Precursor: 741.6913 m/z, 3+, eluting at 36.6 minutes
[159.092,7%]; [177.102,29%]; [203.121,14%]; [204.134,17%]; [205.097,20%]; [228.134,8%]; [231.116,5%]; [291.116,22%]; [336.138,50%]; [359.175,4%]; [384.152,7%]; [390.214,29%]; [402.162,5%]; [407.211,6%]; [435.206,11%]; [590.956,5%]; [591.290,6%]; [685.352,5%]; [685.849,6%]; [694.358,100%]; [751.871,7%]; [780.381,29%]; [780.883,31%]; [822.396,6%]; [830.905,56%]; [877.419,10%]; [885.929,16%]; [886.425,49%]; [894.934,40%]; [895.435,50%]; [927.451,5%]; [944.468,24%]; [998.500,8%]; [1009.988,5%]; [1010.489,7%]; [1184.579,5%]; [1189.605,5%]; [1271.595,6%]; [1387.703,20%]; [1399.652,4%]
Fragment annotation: 204.134 is y(2); 390.214 is y(3); 1189.605 is y(12); 1387.703 is y(14); 694.358 is y(14)++; 751.871 is y(15)++; 780.381 is y(16)++; 830.905 is y(17)++; 894.934 is y(18)++; 944.468 is y(19)++; 1009.988 is y(20)++; 205.097 is b(2); 336.138 is b(3); 435.206 is b(4); 685.352 is y(14)-H2O++; 685.849 is y(14)-NH3++; 822.396 is y(17)-NH3++; 885.929 is y(18)-H2O++; 886.425 is y(18)-NH3++; 177.102 is a(2); 407.211 is a(4); 203.121 is internal-MV-CO; 228.134 is internal-VQ; 231.116 is internal-MV; 359.175 is internal-MVQ; 402.162 is internal-QTGD; 159.092 is imm. W; 780.883 is y(16)++ 13C; 895.435 is y(18)++ 13C; 1010.489 is y(20)++ 13C
Candidate peptides:
1) GFMVQTGDPTGTGRGGNSIWGK: probable, 90%
Monoisotopic mass: 2222.0539 Da
Cleavages seen: 10 of 21
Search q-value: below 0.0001
From protein: Peptidyl-prolyl cis-trans isomerase-like 3 (PPIL3, Q9H2H8)
Position in protein: 48-69
Observed mass: 2222.052 Da
Order not fixed by the main ion series: G1-F2, P9-T10, G11-I19, G21-K22

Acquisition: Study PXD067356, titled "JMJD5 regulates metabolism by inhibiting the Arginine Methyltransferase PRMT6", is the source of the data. Species listed for the study: Homo sapiens and Mus musculus. Conditions of this sample: genotype: JMJD5 catalytically dead mutant. The protease here was trypsin. Precursors were fragmented using HCD; instrument: Orbitrap Fusion Lumos.